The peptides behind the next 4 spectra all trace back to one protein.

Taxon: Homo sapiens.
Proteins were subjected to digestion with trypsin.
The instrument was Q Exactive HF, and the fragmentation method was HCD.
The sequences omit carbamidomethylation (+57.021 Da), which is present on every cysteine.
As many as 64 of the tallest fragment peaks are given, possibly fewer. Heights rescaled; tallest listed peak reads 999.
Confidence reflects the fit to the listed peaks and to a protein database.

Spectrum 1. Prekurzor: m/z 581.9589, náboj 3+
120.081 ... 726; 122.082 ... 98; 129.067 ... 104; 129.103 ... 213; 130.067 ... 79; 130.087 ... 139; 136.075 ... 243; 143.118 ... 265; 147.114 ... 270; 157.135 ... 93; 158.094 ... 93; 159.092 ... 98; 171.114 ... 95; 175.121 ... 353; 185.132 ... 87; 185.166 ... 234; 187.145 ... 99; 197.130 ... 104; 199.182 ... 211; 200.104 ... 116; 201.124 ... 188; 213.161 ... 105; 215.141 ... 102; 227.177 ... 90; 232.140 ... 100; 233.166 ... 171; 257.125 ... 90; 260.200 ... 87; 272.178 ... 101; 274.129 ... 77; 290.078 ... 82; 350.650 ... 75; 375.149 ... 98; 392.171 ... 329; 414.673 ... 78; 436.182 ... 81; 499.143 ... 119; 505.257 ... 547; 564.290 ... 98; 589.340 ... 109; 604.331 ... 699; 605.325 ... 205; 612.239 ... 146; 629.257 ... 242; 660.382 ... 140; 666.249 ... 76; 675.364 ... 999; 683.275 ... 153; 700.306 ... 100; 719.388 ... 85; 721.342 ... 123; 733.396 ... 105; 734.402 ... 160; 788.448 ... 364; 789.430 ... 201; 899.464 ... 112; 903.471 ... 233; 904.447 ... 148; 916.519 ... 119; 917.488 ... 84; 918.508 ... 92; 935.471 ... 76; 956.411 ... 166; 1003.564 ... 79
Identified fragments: {"y1": 175.121, "y2": 232.140, "y3": 392.171, "y4": 505.257, "y5": 604.331, "y6": 675.364, "y7": 788.448, "y8": 916.519, "b6": 629.257, "b9": 956.411, "y1-NH3": 158.094, "y3-NH3": 375.149, "y8-NH3": 899.464, "b5-NH3": 499.143, "b7-NH3": 683.275}
Likeliest peptide: DGDNNLAQQLAVLCGR
Conf.: 99%

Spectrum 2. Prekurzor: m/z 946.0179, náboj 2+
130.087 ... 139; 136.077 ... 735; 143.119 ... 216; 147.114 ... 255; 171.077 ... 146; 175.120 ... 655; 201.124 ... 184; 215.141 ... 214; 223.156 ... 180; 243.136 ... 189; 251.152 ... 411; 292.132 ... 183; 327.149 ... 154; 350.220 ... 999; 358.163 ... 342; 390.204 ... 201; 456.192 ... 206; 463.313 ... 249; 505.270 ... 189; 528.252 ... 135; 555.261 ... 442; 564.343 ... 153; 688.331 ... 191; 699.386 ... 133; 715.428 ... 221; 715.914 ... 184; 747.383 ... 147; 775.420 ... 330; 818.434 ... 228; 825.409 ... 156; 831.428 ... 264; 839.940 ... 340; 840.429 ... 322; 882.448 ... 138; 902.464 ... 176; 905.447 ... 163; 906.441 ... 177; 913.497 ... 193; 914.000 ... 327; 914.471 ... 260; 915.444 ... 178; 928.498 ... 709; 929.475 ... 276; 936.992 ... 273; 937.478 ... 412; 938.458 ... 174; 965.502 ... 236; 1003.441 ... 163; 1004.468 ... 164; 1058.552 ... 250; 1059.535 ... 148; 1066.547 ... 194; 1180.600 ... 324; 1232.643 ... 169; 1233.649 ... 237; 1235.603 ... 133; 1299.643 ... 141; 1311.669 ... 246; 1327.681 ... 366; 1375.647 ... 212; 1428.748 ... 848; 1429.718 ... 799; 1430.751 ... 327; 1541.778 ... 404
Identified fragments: {"y1": 175.120, "y5": 505.270, "y8": 818.434, "y9": 965.502, "y10": 1066.547, "y11": 1180.600, "y12": 1327.681, "y14": 1541.778, "y15^2+": 839.940, "b3": 350.220, "b5": 564.343, "y15-NH3^2+": 831.428, "precursor-H2O^2+": 936.992, "precursor-NH3^2+": 937.478}
Likeliest peptide: VIHLTFNTFALEAASTR
Conf.: 99%

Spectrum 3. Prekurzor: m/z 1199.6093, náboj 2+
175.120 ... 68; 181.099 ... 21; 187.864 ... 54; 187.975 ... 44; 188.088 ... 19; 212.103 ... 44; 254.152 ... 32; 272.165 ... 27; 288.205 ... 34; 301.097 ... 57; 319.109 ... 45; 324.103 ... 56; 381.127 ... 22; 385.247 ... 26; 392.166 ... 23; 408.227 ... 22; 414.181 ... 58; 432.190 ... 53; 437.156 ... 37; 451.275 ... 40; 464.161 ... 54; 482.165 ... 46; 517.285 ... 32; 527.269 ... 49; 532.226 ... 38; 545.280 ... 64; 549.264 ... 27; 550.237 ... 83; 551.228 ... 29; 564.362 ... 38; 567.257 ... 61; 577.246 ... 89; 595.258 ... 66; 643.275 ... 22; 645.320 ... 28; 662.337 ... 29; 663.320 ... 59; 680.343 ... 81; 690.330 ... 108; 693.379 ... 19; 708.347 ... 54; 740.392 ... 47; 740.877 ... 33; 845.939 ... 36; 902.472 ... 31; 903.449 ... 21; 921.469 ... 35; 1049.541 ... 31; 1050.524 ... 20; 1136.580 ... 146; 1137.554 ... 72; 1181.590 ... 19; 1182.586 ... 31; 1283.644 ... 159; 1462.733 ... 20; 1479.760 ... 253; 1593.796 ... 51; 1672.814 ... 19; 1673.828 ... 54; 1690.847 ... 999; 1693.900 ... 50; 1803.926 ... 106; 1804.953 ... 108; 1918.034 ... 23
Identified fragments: {"y1": 175.120, "y2": 288.205, "y3": 451.275, "y4": 564.362, "y7": 921.469, "y8": 1049.541, "y9": 1136.580, "y10": 1283.644, "y12": 1479.760, "y12^2+": 740.392, "y13": 1593.796, "y14": 1690.847, "y14^2+": 845.939, "y15": 1803.926, "y15^2+": 902.472, "b2": 324.103, "b3": 381.127, "b4": 482.165, "b5": 595.258, "b6": 708.347, "y12-NH3": 1462.733, "y14-H2O": 1672.814, "y14-NH3": 1673.828, "b4-H2O": 464.161, "b5-H2O": 577.246, "b6-H2O": 690.330, "a6": 680.343, "int PN": 212.103, "int CGT-H2O": 301.097, "int CGT": 319.109, "int GTLL": 385.247, "int PNPV": 408.227, "int CGTL": 432.190}
Likeliest peptide: YCGTLLPNPVFSQNNELYLR
Conf.: 99%

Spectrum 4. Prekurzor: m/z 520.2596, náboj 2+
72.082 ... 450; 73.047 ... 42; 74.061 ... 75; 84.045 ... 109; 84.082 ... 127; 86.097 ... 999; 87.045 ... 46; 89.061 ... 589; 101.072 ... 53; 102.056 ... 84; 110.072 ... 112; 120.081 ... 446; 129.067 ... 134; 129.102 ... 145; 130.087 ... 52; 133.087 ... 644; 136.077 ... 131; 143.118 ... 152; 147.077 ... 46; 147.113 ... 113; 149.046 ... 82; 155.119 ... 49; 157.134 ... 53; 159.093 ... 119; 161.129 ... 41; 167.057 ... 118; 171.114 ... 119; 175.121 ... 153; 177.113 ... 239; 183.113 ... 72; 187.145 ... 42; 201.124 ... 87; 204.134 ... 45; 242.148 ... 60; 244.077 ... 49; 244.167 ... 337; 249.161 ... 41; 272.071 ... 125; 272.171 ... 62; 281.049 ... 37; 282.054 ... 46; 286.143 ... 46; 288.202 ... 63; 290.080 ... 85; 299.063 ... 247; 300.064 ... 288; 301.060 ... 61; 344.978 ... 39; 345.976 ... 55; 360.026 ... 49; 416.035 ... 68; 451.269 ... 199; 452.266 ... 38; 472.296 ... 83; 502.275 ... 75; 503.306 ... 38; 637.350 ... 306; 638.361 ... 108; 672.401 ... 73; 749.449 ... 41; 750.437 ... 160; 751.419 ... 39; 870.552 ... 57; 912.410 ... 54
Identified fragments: {"y1": 175.121, "y2": 288.202, "y3": 451.269, "y4": 637.350, "y5": 750.437, "b2": 290.080, "b2-H2O": 272.071, "a1": 102.056, "Imm-E-H2O": 84.045, "Imm-L/I": 86.097, "Imm-Y": 136.077, "Imm-W": 159.093}
Likeliest peptide: ECIWYIR
Conf.: 99%

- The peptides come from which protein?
  Cubilin (CUBN, O60494).